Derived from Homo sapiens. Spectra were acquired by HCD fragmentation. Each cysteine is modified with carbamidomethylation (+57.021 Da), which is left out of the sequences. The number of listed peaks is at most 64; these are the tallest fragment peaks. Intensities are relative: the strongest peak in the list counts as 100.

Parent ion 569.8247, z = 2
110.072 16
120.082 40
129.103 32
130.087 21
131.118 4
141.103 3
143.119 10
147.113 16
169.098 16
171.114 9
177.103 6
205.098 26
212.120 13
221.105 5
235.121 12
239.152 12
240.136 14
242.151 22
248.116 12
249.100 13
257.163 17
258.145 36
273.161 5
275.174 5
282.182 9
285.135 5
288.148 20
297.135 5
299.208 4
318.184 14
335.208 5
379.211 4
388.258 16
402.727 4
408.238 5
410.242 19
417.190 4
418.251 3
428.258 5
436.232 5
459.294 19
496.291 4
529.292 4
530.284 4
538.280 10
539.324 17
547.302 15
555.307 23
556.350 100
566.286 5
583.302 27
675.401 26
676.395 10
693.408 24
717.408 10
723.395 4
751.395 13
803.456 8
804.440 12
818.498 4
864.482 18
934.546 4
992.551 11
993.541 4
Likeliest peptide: FGLQHPALQK
Assignment confidence: near certain
PTMs: none | Calculated mass: 1137.6295 Da | Intensity explained: 72% | Source protein: Zinc finger and BTB domain-containing protein 39 (ZBTB39, O15060) | Protein's organism: Homo sapiens | Neutral mass: 1137.635 Da
Assignments:
147.113 → y(1)
275.174 → y(2)
388.258 → y(3)
459.294 → y(4)
556.350 → y(5)
693.408 → y(6)
934.546 → y(8)
496.291 → y(9)²⁺
205.098 → b(2)
318.184 → b(3)
583.302 → b(5)
751.395 → b(7)
864.482 → b(8)
129.103 → y(1)-H2O
130.087 → y(1)-NH3
257.163 → y(2)-H2O
258.145 → y(2)-NH3
539.324 → y(5)-NH3
804.440 → y(7)-NH3
402.727 → y(7)-NH3²⁺
177.103 → a(2)
555.307 → a(5)
723.395 → a(7)
141.103 → PA-CO internal
143.119 → GL-CO internal
169.098 → PA internal
171.114 → GL internal
235.121 → HP internal
242.151 → LQ internal
282.182 → PAL internal
379.211 → LQH internal
410.242 → PALQ internal
436.232 → GLQH internal
110.072 → immonium H
120.082 → immonium F